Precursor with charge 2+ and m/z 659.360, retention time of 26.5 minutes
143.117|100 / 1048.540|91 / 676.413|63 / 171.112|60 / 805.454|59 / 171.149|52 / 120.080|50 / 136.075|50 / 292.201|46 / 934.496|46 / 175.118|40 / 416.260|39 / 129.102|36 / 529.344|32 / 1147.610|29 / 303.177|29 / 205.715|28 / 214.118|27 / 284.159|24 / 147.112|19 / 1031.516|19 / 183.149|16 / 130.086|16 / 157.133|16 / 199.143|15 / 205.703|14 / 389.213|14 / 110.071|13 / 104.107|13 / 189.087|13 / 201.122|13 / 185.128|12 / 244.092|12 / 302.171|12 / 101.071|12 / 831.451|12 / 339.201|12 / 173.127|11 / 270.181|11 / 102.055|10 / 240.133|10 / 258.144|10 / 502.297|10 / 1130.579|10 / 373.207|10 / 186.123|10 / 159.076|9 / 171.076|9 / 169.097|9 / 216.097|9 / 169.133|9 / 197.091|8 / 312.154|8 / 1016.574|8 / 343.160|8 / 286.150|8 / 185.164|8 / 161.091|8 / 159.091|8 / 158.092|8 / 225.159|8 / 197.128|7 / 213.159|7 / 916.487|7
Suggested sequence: GIVNEQ[Deamidated]FLLQR
Confidence: 99%
Theoretical neutral mass: 1316.7089 Da; Intensity explained: 58%; Observed mass: 1316.705 Da
Fragment ions: 101.07 -> Imm-Q | 102.06 -> Imm-E | 120.08 -> Imm-F | 143.12 -> a2 | 158.09 -> y1-NH3 | 171.11 -> b2 | 175.12 -> y1 | 185.16 -> IV-CO internal | 186.12 -> VN-CO internal | 213.16 -> IV internal | 214.12 -> VN internal | 216.10 -> NE-CO internal | 244.09 -> NE internal | 270.18 -> b3 | 286.15 -> y2-NH3 | 303.18 -> y2 | 343.16 -> VNE internal | 416.26 -> y3 | 502.30 -> FLLQ internal | 529.34 -> y4 | 676.41 -> y5 | 805.45 -> y6 | 916.49 -> y7-H2O | 934.50 -> y7 | 1031.52 -> y8-NH3 | 1048.54 -> y8 | 1130.58 -> y9-NH3 | 1147.61 -> y9

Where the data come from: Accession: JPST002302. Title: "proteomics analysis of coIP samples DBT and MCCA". In terms of species, the sample is from Mus musculus. Conditions of this sample: genotype: wild type; treatment: anti-MCCA antibody pull-down. The protease here was trypsin. Run on Q Exactive, fragmented with HCD.